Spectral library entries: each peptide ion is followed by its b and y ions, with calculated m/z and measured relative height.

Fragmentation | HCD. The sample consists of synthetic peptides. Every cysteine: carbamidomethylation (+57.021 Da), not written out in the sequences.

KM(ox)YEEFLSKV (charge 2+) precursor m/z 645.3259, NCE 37
246.181|999 <y2>
276.138|235 <b2>
333.213|529 <y3>
439.201|59 <b3>
446.297|176 <y4>
568.244|118 <b4>
593.366|176 <y5>
697.286|411 <b5>
722.408|118 <y6>
844.355|411 <b6>
851.451|118 <y7>
957.439|176 <b7>
1014.514|176 <y8>
1044.471|59 <b8>

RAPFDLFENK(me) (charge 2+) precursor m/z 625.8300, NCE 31
161.128|250 <y1>
228.146|110 <b2>
275.171|999 <y2>
350.692|10 <b6(2+)>
404.214|120 <y3>
472.267|30 <b4>
512.261|80 <y8(2+)>
547.779|10 <y9(2+)>
551.282|90 <y4>
587.294|889 <b5>
664.366|619 <y5>
700.378|250 <b6>
779.393|40 <y6>
847.446|220 <b7>
926.462|20 <y7>
976.489|729 <b8>
1023.515|180 <y8>
1090.532|170 <b9>
1094.552|130 <y9>

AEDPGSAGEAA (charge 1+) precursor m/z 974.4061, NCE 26
418.193|60 <y5>
557.220|230 <b6>
628.257|569 <b7>
659.299|999 <y8>
685.279|280 <b8>
774.326|200 <y9>
814.321|480 <b9>
885.358|430 <b10>

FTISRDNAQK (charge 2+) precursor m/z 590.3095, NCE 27
147.113|679 <y1>
249.123|470 <b2>
275.171|200 <y2>
346.208|110 <y3>
409.709|50 <y7(2+)>
417.709|60 <b7(2+)>
449.239|40 <b4>
453.227|80 <b8(2+)>
460.251|420 <y4>
466.251|390 <y8(2+)>
516.775|440 <y9(2+)>
575.278|60 <y5>
605.341|60 <b5>
720.367|480 <b6>
731.379|60 <y6>
818.411|320 <y7>
834.410|170 <b7>
905.448|639 <b8>
931.496|390 <y8>
1032.543|100 <y9>
1033.506|999 <b9>

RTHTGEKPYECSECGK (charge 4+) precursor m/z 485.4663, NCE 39
147.113|220 <y1>
198.111|310 <b3(2+)>
204.134|440 <y2>
248.635|110 <b4(2+)>
258.156|270 <b2>
277.146|90 <b5(2+)>
341.667|220 <b6(2+)>
357.517|30 <b9(3+)>
364.165|999 <y3>
370.639|40 <y6(2+)>
395.215|729 <b3>
400.532|30 <b10(3+)>
405.714|90 <b7(2+)>
453.875|20 <b11(3+)>
454.241|80 <b8(2+)>
493.208|240 <y4>
496.263|60 <b4>
535.773|30 <b9(2+)>
553.284|100 <b5>
565.218|40 <y9(2+)>
580.240|589 <y5>
600.294|70 <b10(2+)>
629.266|60 <y10(2+)>
680.309|30 <b11(2+)>
682.327|519 <b6>
723.825|30 <b12(2+)>
740.270|440 <y6>
810.422|160 <b7>
869.313|190 <y7>
1032.376|80 <y8>
1129.429|260 <y9>

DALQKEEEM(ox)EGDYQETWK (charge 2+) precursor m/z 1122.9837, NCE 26
147.113|200 <y1>
187.071|228 <b2>
300.155|714 <b3>
333.192|799 <y2>
428.214|542 <b4>
434.240|685 <y3>
556.309|114 <b5>
563.282|485 <y4>
685.352|714 <b6>
691.341|285 <y5>
814.394|485 <b7>
854.404|999 <y6>
906.367|114 <b15(2+)>
909.380|599 <y14(2+)>
943.437|457 <b8>
956.891|86 <b16(2+)>
969.431|143 <y7>
973.410|485 <y15(2+)>
1026.453|657 <y8>
1029.952|457 <y16(2+)>
1065.470|571 <y17(2+)>
1090.472|257 <b9>
1155.495|485 <y9>
1219.515|342 <b10>
1302.531|428 <y10>
1391.563|542 <b12>
1431.573|428 <y11>
1554.626|143 <b13>
1560.616|400 <y12>
1689.658|542 <y13>
1817.753|257 <y14>

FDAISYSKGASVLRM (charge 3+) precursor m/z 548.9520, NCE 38
150.058|20 <y1>
263.103|849 <b2>
306.159|40 <y2>
334.140|270 <b3>
419.243|80 <y3>
431.252|140 <y8(2+)>
474.768|130 <y9(2+)>
518.312|50 <y4>
556.300|90 <y10(2+)>
599.816|290 <y11(2+)>
605.344|180 <y5>
656.358|80 <y12(2+)>
676.381|140 <y6>
691.877|110 <y13(2+)>
733.403|999 <y7>
749.390|100 <y14(2+)>
861.497|250 <y8>
948.530|460 <y9>
1111.593|120 <y10>
1198.625|210 <y11>

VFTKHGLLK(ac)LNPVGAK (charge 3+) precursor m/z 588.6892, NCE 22
147.113|70 <y1>
247.144|180 <b2>
275.171|30 <y3>
392.229|30 <b7(2+)>
434.766|120 <y8(2+)>
448.771|90 <b8(2+)>
471.293|170 <y5>
491.308|140 <y9(2+)>
533.824|350 <b9(2+)>
576.361|30 <y11(2+)>
585.336|270 <y6>
590.366|260 <b10(2+)>
644.890|100 <y12(2+)>
647.388|170 <b11(2+)>
698.420|280 <y7>
708.938|60 <y13(2+)>
745.448|60 <b13(2+)>
759.462|999 <y14(2+)>
783.451|80 <b7>
809.477|30 <b15(2+)>
832.996|290 <y15(2+)>
868.525|130 <y8>
981.609|60 <y9>

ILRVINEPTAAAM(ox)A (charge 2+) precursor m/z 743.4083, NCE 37
227.175|80 <b2>
237.090|819 <y2>
308.127|230 <y3>
379.165|50 <y4>
383.277|220 <b3>
419.761|110 <b7(2+)>
450.202|20 <y5>
468.287|130 <b8(2+)>
482.345|90 <b4>
518.811|180 <b9(2+)>
554.330|100 <b10(2+)>
589.848|40 <b11(2+)>
595.429|180 <b5>
648.302|60 <y7>
709.472|300 <b6>
838.515|999 <b7>
935.567|20 <b8>
1036.615|190 <b9>
1107.652|250 <b10>
1178.689|280 <b11>
1249.726|200 <b12>

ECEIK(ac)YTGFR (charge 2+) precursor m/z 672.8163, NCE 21
175.119|70 <y1>
290.081|160 <b2>
322.187|60 <y2>
379.209|330 <y3>
407.216|30 <y6(2+)>
419.123|170 <b3>
463.758|110 <y7(2+)>
480.257|490 <y4>
528.280|40 <y8(2+)>
532.207|90 <b4>
608.295|70 <y9(2+)>
643.320|999 <y5>
702.313|120 <b5>
813.425|899 <y6>
865.376|50 <b6>
926.509|290 <y7>
966.424|30 <b7>
1055.552|320 <y8>
1170.514|10 <b9>